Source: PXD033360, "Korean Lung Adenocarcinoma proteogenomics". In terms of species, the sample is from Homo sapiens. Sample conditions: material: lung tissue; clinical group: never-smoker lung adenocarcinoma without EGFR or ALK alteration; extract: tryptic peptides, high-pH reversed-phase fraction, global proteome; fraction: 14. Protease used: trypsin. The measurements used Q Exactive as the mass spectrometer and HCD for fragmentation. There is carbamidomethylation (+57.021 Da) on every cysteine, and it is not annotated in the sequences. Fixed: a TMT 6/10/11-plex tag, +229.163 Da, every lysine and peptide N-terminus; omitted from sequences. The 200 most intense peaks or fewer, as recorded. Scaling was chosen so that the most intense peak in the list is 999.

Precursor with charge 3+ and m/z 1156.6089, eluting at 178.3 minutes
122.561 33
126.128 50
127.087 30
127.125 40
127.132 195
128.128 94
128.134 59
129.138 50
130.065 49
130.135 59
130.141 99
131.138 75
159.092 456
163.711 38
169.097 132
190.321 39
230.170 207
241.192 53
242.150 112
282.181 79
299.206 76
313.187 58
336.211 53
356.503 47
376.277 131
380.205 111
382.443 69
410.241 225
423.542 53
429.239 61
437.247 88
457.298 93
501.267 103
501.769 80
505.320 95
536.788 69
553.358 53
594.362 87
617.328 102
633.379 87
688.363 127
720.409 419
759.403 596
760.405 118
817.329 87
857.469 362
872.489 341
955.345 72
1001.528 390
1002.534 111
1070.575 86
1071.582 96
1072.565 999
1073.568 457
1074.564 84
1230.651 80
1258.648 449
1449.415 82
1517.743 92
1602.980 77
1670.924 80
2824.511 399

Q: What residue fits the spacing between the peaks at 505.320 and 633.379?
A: A gap of 128.059 fits glutamine (Q), residue mass 128.059.

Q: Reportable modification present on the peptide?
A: No, none to report.

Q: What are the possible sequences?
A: AGVCAALEAWPALQIAVENGFGGVHSQEK, confident, 99%

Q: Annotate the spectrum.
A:
b9	1072.57
b6	759.40
b9 isotope	1073.57
imm. W	159.09
b10	1258.65
y4	720.41
b8	1001.53
y5	857.47
b7	872.49
internal PALQ	410.24
whole tag	230.17
reporter ion	127.13
internal PA	169.10
y1	376.28
b5	688.36
b6 isotope	760.41
internal LQ	242.15
b8 isotope	1002.53
b4	617.33
reporter ion	130.14
y8 isotope	1071.58
y2	505.32
reporter ion	128.13
b3	457.30
y12	1517.74
y3	633.38
internal PALQIA	594.36
y8	1070.58
b9 2nd isotope	1074.56
a10	1230.65
internal PAL	282.18
reporter ion	131.14
y5²⁺	429.24
reporter ion	130.14
reporter ion	128.13
internal ALQ	313.19
reporter ion	126.13
reporter ion	129.14
reporter ion	127.13

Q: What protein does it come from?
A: Pre-rRNA-processing protein TSR2 homolog (TSR2, Q969E8), residues 14 to 42.

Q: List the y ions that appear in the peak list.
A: y1, y2, y3, y4, y5, y8 and y12.

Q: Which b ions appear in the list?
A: b3, b4, b5, b6, b7, b8, b9 and b10.

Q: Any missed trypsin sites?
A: There are none.